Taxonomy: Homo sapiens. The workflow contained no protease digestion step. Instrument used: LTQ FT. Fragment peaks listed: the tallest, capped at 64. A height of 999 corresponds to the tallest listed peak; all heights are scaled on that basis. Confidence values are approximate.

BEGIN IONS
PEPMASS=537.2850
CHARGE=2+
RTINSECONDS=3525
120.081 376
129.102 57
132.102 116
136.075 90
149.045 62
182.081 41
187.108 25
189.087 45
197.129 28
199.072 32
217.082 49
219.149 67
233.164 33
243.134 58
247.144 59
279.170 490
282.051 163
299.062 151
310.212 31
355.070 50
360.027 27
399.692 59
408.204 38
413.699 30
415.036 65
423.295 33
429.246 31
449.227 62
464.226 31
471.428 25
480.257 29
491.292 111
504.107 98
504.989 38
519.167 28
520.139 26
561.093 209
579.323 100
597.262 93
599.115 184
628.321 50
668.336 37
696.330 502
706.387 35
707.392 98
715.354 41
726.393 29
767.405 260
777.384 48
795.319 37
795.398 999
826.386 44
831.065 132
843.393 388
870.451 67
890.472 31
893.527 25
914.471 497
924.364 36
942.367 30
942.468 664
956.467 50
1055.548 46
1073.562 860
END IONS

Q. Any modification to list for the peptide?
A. Negative.

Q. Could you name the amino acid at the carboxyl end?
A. L/I, leucine or isoleucine.

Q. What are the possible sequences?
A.
  SEKHDVVFL	almost certain, 99%

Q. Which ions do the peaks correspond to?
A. 132.102 -> y(1), 279.170 -> y(2), 429.246 -> y(7)(2+), 217.082 -> b(2), 597.262 -> b(5), 696.330 -> b(6), 795.398 -> b(7), 942.468 -> b(8), 199.072 -> b(2)-H2O, 464.226 -> b(4)-H2O, 777.384 -> b(7)-H2O, 189.087 -> a(2), 668.336 -> a(6), 767.405 -> a(7), 914.471 -> a(8), 1073.562 -> parent, 219.149 -> int. VF-CO, 247.144 -> int. VF, 480.257 -> int. KHDV, 120.081 -> F immonium

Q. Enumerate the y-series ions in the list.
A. y1, y2 and y7.

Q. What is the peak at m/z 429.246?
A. For m/z 429.246, the assignment is y(7)(2+): the last 7 residues (KHDVVFL), charge 2+.

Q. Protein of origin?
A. Clathrin heavy chain 1 (CLTC, Q00610), residues 267 to 275.